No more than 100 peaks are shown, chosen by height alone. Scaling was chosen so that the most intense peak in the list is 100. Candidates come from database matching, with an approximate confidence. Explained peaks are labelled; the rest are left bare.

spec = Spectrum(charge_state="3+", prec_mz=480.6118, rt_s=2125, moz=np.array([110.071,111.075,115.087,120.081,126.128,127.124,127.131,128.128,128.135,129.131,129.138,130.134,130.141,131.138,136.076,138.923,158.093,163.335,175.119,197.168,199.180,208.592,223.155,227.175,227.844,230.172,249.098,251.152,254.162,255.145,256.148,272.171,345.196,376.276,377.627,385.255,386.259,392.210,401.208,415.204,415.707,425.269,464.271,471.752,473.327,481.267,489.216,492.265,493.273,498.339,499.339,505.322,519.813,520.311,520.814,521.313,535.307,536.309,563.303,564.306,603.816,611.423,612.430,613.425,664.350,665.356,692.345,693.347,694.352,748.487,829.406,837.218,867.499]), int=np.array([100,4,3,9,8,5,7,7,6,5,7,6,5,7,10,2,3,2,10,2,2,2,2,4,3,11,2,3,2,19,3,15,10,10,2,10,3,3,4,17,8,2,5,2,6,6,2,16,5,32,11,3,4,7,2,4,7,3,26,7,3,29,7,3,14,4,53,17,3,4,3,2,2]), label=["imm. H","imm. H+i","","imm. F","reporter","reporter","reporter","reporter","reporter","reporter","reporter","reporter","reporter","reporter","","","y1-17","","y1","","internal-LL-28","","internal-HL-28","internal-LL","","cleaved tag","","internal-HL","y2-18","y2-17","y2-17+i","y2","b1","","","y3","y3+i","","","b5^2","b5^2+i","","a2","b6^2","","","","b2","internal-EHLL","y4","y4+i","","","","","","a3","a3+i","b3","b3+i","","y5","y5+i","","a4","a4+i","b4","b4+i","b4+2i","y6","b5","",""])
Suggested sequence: (+229.16)-DFAEHLLIPR
Probability correct: 99%
Mods: a TMT 6/10/11-plex tag on the N-terminus
Calculated monoisotopic mass: 1438.8135 Da
Error: +0.0 ppm
Backbone bonds with an ion: 9 of 9
From protein: Vitamin K-dependent protein Z (PROZ, P22891)
Location: 286-295
Neutral mass: 1438.814 Da
Residues the ladder does not order: none

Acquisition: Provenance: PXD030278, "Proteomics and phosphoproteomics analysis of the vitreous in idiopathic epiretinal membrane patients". Species sampled: Homo sapiens. Recorded for this sample: material: vitreous humor. Digestion enzyme: trypsin. Spectra were acquired by HCD fragmentation; the instrument was Orbitrap Exploris 480.